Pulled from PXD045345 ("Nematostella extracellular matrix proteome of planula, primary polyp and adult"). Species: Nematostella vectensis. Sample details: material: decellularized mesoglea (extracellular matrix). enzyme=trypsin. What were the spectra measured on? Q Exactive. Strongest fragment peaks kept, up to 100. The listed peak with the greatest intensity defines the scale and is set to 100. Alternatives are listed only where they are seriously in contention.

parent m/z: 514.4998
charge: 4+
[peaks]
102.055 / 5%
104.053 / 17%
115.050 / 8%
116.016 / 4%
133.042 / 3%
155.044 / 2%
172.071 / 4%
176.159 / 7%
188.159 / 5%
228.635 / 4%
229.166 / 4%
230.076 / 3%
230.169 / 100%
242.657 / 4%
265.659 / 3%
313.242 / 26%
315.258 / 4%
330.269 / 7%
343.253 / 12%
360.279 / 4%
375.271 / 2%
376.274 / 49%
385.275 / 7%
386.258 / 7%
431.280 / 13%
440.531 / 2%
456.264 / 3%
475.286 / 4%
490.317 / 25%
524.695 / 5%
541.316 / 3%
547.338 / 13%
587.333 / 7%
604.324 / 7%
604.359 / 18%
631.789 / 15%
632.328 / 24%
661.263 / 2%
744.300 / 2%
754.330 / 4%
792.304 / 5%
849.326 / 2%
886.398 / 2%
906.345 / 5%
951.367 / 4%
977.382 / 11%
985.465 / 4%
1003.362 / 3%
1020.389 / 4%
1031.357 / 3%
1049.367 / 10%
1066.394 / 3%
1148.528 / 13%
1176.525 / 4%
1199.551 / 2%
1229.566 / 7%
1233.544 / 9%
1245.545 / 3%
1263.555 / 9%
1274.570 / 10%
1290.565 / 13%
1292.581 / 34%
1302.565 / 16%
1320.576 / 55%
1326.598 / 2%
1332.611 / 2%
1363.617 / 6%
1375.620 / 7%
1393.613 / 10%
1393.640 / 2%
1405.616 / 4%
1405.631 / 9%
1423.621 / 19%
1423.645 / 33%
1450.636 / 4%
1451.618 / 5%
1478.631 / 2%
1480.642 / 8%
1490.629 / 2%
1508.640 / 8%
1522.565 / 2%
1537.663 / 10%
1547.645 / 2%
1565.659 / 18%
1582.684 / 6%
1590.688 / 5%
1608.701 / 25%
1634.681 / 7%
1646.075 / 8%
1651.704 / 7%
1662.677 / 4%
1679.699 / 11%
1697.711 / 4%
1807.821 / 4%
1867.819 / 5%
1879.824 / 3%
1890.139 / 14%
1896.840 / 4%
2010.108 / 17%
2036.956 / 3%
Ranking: no peptide assigned